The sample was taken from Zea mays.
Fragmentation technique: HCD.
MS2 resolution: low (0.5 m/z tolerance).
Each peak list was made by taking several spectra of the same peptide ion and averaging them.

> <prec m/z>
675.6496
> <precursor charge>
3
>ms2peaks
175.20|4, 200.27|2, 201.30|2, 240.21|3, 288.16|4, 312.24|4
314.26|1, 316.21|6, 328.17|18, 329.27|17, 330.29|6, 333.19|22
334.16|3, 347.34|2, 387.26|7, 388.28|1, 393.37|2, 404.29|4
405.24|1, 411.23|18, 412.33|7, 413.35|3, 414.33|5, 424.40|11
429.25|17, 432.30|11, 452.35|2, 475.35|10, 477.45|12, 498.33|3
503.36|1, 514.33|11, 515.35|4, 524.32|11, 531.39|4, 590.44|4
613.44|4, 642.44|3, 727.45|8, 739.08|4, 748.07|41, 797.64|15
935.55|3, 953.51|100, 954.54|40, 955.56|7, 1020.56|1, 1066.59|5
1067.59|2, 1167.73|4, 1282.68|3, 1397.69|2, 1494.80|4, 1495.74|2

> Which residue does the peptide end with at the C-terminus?
Residue: arginine (R).

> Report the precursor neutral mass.
2023.927 Da, which is the difference m/z − 1.00728 multiplied by 3.

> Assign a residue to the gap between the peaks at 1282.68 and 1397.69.
The observed gap, 115.01, agrees with the residue mass of aspartate (D), 115.03.

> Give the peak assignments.
ion	m/z
y1	175.20
b3-17	316.21
b3	333.19
y3-17	387.26
y3-17 M+1	388.28
y3	404.29
y3 M+1	405.24
b4-18	414.33
b4	432.30
y4	475.35
y8^2	477.45
b5-17	514.33
b5-17 M+1	515.35
b5	531.39
y5	590.44
y6	727.45
y13-18^2	739.08
y13^2	748.07
y14^2	797.64
y8-18	935.55
y8	953.51
y8 M+1	954.54
y9	1066.59
y9 M+1	1067.59
y10	1167.73
y11	1282.68
y12	1397.69
y13	1494.80
y13 M+1	1495.74

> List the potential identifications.
SNMVVPDDTIPEHDAQTR
Match confidence: 0.99
Runners-up: none found